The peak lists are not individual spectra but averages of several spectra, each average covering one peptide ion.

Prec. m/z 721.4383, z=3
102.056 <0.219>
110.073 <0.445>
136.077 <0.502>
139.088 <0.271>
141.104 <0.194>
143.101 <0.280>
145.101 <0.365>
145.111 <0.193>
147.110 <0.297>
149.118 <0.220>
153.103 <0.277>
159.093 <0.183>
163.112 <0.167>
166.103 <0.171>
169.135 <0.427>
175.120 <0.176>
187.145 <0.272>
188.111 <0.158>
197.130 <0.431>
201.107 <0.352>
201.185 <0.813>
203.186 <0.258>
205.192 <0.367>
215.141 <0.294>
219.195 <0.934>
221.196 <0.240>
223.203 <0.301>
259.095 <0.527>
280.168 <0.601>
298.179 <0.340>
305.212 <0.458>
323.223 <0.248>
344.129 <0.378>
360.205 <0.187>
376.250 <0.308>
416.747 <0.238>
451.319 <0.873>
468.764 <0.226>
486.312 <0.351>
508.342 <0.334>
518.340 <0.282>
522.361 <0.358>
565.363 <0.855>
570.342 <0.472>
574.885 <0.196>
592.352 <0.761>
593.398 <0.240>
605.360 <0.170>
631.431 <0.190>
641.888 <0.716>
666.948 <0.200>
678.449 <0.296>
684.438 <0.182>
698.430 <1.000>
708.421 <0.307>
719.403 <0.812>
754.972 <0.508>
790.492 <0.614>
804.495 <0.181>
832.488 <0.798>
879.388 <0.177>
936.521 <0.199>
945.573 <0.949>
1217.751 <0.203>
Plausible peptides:
1. (+304.21)-ATQNIIPVTLELGGK(+304.21): secure
PTMs: an iTRAQ 8-plex tag on the N-terminus and an iTRAQ 8-plex tag on K15
Calculated mass: 2161.2932 Da
Source protein: Aldehyde dehydrogenase B (aldB, P37685)
Residues: 258-272
Taxon: Escherichia coli
Order not shown by the fragments: T2-Q3, P7-E11
Ions assigned: 945.573 = b6; 451.319 = y1; 565.363 = y3; 719.403 = b4; 832.488 = b5; 280.168 = internal PVT-H2O; 305.212 = intact tag; 298.179 = internal PVT; 508.342 = y2; 376.250 = b1; 678.449 = y4; 102.056 = E immonium; 1217.751 = y9; 804.495 = a5; 605.360 = b3

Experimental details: The specimen is from Escherichia coli. The fragments were produced by HCD.